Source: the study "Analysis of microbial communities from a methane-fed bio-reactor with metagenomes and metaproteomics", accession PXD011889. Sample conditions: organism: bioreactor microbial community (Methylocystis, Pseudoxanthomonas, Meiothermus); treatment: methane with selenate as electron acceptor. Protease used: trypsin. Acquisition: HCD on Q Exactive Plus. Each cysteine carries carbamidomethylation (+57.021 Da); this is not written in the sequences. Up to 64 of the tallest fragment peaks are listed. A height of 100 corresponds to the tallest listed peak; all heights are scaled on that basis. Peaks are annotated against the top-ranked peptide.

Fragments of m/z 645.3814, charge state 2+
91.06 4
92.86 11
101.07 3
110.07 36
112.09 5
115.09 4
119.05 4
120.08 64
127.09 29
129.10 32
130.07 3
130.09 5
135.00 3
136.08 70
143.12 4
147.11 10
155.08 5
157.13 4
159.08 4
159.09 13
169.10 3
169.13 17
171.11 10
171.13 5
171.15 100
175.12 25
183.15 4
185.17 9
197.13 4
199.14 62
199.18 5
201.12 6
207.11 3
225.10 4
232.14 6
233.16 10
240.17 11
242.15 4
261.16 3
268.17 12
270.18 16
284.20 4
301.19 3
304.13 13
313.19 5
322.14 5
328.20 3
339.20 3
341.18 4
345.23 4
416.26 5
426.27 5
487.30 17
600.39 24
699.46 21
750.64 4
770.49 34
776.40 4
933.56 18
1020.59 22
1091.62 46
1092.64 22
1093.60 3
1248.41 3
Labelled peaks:
m/z 175.12: y1 +R
m/z 232.14: y2 +G
m/z 345.23: y3 +I
m/z 416.26: y4 +A
m/z 487.30: y5 +A
m/z 600.39: y6 +L
m/z 699.46: y7 +V
m/z 770.49: y8 +A
m/z 933.56: y9 +Y
m/z 1020.59: y10 +S
m/z 1091.62: y11 +A
m/z 199.14: b2 +VV
m/z 270.18: b3 +A
m/z 328.20: y3-NH3
m/z 339.20: b4-H2O
m/z 171.15: a2
m/z 143.12: int(VA-CO)
m/z 159.08: int(AS)
m/z 171.11: int(VA)
m/z 242.15: int(AIG)
m/z 284.20: int(AVL)
m/z 304.13: int(ASY-H2O)
m/z 313.19: int(AAIG)
m/z 322.14: int(ASY)
m/z 112.09: imm(R-NH3)
m/z 136.08: imm(Y)
Putative peptide: VVASYAVLAAIGR [99%]
Modified residues: none | Calculated monoisotopic mass: 1288.7503 Da | Share of listed intensity explained: 59% | Backbone bonds with an ion: 11 of 12 | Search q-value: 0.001 | Source protein: TolC family outer membrane protein (F7D13_16525, A0ABX6EM35) | Position in protein: 416-428 | Observed mass: 1288.748 Da